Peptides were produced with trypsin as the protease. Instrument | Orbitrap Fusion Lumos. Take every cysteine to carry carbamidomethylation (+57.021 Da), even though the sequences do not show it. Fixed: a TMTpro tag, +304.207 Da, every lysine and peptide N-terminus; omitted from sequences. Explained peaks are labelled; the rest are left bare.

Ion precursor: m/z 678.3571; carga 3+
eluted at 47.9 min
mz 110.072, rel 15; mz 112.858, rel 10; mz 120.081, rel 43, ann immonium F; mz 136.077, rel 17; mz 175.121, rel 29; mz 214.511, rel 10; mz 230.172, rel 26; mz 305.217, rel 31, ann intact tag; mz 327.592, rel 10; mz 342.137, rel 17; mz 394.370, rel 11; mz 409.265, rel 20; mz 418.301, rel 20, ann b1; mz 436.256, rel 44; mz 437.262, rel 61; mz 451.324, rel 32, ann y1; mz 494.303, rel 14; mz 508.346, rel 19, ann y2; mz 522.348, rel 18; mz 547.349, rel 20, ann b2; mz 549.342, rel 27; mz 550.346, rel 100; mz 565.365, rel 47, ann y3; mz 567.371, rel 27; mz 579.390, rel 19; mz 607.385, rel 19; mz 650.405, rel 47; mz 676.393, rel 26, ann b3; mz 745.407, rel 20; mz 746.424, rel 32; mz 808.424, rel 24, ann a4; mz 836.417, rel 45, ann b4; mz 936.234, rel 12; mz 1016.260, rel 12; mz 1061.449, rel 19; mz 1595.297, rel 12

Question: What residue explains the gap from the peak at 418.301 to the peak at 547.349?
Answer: Peak-to-peak difference 129.048; matches glutamate (E), residue mass 129.043.

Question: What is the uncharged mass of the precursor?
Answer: 2032.049 Da. Working: subtract the proton mass 1.00728 from the m/z, then multiply by 3.

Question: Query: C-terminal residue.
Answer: It is lysine (K).

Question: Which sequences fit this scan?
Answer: LEECIQDEFGGK
Certainty: almost certain

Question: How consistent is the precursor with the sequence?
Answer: Taking 678.3550 as the calculated m/z, the error equals +3.1 ppm.

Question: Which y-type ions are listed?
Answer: y1, y2 and y3.

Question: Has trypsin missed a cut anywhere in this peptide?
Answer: Zero missed sites.